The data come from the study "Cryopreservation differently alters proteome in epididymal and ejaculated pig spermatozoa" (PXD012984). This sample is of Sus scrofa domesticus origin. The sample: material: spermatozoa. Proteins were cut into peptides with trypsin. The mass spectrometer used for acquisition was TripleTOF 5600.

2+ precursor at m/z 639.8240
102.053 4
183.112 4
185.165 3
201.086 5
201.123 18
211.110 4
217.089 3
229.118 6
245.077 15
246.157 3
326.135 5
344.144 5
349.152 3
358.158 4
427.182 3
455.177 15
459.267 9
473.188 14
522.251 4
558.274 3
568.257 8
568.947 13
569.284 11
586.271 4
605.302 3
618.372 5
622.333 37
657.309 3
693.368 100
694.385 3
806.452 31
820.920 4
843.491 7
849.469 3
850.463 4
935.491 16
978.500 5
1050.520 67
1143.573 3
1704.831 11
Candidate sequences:
1. EVDEIAYNVAR - fairly confident, 90%
Mods: none; Bond coverage: 7 of 10; Source protein: Tektin (TEKT1, A0A4X1ULV5)
Ions assigned: 102.053 a1+; 201.123 a2+; 211.110 b2-H2O+; 229.118 b2+; 245.077 internal DE; 246.157 y2+; 326.135 b3-H2O+; 344.144 b3+; 349.152 internal AYN; 358.158 internal DEI; 455.177 b4-H2O+; 459.267 y4+; 473.188 b4+; 558.274 a5+; 568.257 b5-H2O+; 586.271 b5+; 605.302 y5-NH3+; 622.333 y5+; 657.309 b6+; 693.368 y6+; 806.452 y7+; 935.491 y8+; 1050.520 y9+